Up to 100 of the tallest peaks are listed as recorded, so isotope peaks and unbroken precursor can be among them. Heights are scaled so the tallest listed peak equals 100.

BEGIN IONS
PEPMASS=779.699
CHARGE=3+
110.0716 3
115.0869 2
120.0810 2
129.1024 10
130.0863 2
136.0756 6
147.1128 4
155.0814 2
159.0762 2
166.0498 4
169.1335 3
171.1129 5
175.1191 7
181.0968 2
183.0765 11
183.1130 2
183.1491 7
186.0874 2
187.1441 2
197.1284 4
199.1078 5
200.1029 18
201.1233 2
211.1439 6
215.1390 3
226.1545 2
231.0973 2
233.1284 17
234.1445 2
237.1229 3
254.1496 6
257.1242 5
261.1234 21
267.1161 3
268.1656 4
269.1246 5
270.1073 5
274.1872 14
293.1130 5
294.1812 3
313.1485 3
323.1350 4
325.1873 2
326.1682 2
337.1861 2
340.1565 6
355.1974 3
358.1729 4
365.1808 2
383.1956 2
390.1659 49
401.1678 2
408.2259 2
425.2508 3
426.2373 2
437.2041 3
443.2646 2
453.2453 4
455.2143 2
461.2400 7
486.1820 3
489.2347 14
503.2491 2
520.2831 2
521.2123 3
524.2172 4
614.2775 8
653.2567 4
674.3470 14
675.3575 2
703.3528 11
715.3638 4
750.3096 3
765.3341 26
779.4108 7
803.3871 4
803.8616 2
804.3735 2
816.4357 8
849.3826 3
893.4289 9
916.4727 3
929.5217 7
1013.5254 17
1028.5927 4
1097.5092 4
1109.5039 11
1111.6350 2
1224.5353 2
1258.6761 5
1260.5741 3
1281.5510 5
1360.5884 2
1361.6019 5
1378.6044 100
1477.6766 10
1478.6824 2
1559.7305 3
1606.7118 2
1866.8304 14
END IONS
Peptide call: AQGTLPYEVPGDSEKPFGC[Carbamidomethyl]ER (prob. 99%)
Modifications: carbamidomethylation on C19
Elemental formula: C101H153N27O35S
Matched intensity: 52%
Bonds covered: 14 of 20
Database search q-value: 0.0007
Observed mass: 2336.075 Da
Ion assignments: 120.0810 [F immonium] | 136.0756 [Y immonium] | 175.1191 [y1] | 183.0765 [b2-NH3] | 200.1029 [b2] | 254.1496 [internal VPG] | 257.1242 [b3] | 270.1073 [internal PGD] | 326.1682 [internal EVP] | 337.1861 [internal EKP-H2O] | 355.1974 [internal EKP] | 358.1729 [b4] | 390.1659 [internal PYE] | 453.2453 [b5-H2O] | 486.1820 [internal PGDSE] | 489.2347 [internal PYEV] | 503.2491 [internal LPYE] | 521.2123 [y4] | 614.2775 [internal PGDSEK] | 765.3341 [y6] | 803.8616 [y14++] | 893.4289 [y7] | 1109.5039 [y9] | 1224.5353 [y10] | 1281.5510 [y11] | 1360.5884 [y12-H2O] | 1378.6044 [y12] | 1477.6766 [y13] | 1478.6824 [y13 isotope] | 1606.7118 [y14] | 1866.8304 [y16]

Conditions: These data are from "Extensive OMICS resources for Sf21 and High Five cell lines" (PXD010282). Organisms in this study: Spodoptera frugiperda and Trichoplusia ni. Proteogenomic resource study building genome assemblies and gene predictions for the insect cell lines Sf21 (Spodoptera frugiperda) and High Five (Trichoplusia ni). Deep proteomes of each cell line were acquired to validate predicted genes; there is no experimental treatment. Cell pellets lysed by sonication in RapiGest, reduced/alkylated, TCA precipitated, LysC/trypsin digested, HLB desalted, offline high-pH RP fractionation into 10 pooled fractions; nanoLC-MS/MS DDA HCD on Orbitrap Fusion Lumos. Conditions of this sample: strain: Sf21; material: cells; extract: tryptic peptides, high pH reversed-phase prefractionated; method: MaxQuant Andromeda peak list, HCD FTMS. Digestion of the proteins employed trypsin. Note that fragments of known charge are reported as if singly charged.